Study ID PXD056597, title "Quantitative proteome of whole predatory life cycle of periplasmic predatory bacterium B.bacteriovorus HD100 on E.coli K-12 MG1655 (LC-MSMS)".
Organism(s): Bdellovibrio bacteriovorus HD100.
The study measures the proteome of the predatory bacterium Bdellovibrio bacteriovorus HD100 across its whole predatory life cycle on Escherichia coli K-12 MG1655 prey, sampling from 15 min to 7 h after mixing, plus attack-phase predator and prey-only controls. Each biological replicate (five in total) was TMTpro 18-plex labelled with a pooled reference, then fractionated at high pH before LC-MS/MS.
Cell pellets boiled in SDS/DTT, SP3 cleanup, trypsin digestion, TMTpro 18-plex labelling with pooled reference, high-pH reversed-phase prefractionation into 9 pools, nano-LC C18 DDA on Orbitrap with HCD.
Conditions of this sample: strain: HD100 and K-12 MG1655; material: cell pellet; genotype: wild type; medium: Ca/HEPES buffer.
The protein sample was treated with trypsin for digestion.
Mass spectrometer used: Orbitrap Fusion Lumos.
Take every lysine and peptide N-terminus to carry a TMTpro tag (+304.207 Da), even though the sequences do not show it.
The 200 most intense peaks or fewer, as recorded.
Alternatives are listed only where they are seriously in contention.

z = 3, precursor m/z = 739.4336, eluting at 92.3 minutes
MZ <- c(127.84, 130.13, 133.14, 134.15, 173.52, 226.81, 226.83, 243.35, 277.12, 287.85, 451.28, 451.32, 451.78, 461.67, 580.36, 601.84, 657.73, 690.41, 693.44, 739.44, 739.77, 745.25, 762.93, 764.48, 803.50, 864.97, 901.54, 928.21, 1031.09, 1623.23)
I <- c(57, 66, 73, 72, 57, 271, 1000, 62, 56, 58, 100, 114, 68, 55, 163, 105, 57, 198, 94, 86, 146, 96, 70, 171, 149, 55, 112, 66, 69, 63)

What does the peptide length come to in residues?
15 amino acid residues.

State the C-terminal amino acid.
K (lysine).

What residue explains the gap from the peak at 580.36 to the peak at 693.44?
The observed gap, 113.08, agrees with the residue mass of leucine or isoleucine (L/I), 113.08.

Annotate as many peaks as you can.
b4 690.41, y4 764.48, y2 580.36, b5 803.50, precursor(3+) M+1 739.77, y1 451.32, y5 901.54, y5(2+) 451.28, y3 693.44, precursor(3+) 739.44, reporter ion 133.14, reporter ion 134.15, y5(2+) M+1 451.78, reporter ion 130.13

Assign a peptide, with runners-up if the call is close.
ALSNIVDNAIHALEK [confident]